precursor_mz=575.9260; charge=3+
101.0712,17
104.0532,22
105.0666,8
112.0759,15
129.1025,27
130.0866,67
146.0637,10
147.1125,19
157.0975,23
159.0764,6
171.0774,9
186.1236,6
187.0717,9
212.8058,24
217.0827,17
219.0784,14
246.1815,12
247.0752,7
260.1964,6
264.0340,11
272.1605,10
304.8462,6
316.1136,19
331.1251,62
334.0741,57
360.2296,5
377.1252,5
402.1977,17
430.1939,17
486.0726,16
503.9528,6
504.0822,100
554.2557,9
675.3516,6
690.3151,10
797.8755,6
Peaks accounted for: [(675.3516, "y6"), (554.2557, "y10 2+"), (690.3151, "y13 2+"), (219.0784, "b2"), (101.0712, "immonium Q"), (104.0532, "immonium M")]
Candidates, best first:
- MSQASNPYGDGEASRR	high
Modified residues: none
Formula: C68H108N24O27S
Calculated monoisotopic mass: 1724.7536 Da
Intensity explained: 11%
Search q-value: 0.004
Protein: UDP-N-acetylglucosamine 2-epimerase (mnaA, P39131)
Protein positions: 343-358
Organism: Bacillus subtilis

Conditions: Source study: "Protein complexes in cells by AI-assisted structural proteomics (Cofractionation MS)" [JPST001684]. Source species: Bacillus subtilis subsp. subtilis str. 168. Experimental condition: strain: 168. The digesting enzyme was trypsin. MS/MS acquired on Q Exactive.